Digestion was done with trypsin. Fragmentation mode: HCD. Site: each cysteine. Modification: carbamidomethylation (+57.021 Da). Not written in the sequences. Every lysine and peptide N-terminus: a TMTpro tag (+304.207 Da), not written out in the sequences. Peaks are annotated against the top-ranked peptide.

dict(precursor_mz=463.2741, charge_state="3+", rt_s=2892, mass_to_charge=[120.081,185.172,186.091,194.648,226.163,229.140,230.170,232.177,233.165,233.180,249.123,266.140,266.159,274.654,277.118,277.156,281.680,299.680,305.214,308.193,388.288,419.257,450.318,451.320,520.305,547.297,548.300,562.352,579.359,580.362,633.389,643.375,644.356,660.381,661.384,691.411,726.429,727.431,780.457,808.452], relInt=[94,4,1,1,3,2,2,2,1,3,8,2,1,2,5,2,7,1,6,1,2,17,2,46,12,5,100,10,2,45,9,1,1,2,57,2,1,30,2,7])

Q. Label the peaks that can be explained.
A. 548.300 [b3] | 120.081 [Imm-F] | 661.384 [b4] | 451.320 [y1] | 580.362 [y2] | 727.431 [y3] | 520.305 [a3] | 562.352 [y2-H2O] | 633.389 [a4] | 249.123 [FE-CO internal] | 808.452 [b5] | 281.680 [y2-H2O++] | 305.214 [cleaved tag] | 277.118 [FE internal] | 226.163 [y1++] | 780.457 [a5] | 643.375 [b4-H2O]

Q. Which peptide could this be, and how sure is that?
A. AGDLFEK (confidence 0.95)

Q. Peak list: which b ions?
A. b3, b4 and b5.

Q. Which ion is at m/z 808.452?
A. The peak at m/z 808.452 is b5: the first 5 residues (AGDLF), charge 1+.